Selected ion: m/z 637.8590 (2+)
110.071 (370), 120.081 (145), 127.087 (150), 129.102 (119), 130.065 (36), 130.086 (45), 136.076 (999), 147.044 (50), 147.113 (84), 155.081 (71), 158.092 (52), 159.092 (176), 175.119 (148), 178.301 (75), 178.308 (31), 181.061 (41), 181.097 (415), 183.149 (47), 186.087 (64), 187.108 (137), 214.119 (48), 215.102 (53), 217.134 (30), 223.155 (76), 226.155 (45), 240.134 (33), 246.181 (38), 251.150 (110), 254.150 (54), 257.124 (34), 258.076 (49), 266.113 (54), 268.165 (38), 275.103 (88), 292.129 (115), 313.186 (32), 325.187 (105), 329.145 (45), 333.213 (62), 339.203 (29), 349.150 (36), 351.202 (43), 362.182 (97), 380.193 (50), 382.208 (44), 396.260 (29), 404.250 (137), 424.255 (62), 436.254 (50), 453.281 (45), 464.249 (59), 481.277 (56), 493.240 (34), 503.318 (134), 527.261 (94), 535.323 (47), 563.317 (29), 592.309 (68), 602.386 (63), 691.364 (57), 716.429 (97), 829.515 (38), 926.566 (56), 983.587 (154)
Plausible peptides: {"YQGPLNVVASVK": 0.99}
Precursor mass error: +0.3 ppm; Share of listed intensity explained: 43%; Bonds covered: 10 of 11; Species: Scylla paramamosain; Measured neutral mass: 1273.703 Da
Explained peaks:
mz,ion
147.11,y1+
246.18,y2+
333.21,y3+
404.25,y4+
503.32,y5+
602.39,y6+
716.43,y7+
829.52,y8+
926.57,y9+
983.59,y10+
292.13,b2+
349.15,b3+
129.10,y1-H2O+
130.09,y1-NH3+
275.10,b2-NH3+
268.17,internal-GPL
313.19,internal-NVV
325.19,internal-PLN
382.21,internal-GPLN
424.26,internal-PLNV
136.08,imm. Y

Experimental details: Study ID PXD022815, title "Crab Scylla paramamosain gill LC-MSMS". The sample derives from Scylla paramamosain. The proteins underwent trypsin digestion. MS2 spectra: HCD, acquired on Orbitrap Fusion Lumos.